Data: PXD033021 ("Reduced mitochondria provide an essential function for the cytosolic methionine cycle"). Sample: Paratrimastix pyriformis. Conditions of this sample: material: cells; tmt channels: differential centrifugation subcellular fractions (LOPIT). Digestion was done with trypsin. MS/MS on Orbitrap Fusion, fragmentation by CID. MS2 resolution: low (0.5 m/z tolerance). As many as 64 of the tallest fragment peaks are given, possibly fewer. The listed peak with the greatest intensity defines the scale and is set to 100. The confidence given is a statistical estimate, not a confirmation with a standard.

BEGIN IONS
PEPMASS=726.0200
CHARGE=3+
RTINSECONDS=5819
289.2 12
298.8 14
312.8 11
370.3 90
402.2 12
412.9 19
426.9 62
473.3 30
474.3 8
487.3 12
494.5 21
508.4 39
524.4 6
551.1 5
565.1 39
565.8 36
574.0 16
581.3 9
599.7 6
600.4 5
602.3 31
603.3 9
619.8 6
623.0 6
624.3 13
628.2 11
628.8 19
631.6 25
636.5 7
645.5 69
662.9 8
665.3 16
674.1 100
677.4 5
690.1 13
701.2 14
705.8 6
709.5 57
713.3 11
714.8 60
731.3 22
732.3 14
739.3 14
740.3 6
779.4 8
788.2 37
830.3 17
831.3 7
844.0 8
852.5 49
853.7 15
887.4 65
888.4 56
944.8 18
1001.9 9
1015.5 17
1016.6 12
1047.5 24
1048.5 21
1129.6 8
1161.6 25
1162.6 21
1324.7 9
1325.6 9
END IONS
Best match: [+229.1629]-WAHDLYNC[+57.0215]GVEEAINR
Reliability: 0.99
Alternatives: -
Modified residues: a TMT 6/10/11-plex tag on the N-terminus and carbamidomethylation on C8 | Molecular formula: C92[13C]4H143N26[15N]O29S | Intensity explained: 66% | Bonds covered: 14 of 15 | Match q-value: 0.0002 | Neutral mass: 2175.038 Da
Peaks accounted for: y2 = 289.2; b3^2 = 312.8; b4^2 = 370.3; y3 = 402.2; b5^2 = 426.9; y4 = 473.3; y4 M+1 = 474.3; b2 = 487.3; b6^2 = 508.4; y9^2 = 524.4; b7^2 = 565.8; y10^2 = 581.3; y5 = 602.3; y5 M+1 = 603.3; b3 = 624.3; b8-H2O^2 = 636.5; b8^2 = 645.5; y11^2 = 662.9; b9^2 = 674.1; y6-H2O = 713.3; y6 = 731.3; b4 = 739.3; b4 M+1 = 740.3; b11^2 = 788.2; y7 = 830.3; y7 M+1 = 831.3; b12^2 = 852.5; y8 = 887.4; b14^2 = 944.8; b15^2 = 1001.9; b6 = 1015.5; b6 M+1 = 1016.6; y9 = 1047.5; b7 = 1129.6; y10 = 1161.6; y10 M+1 = 1162.6; y11 = 1324.7; y11 M+1 = 1325.6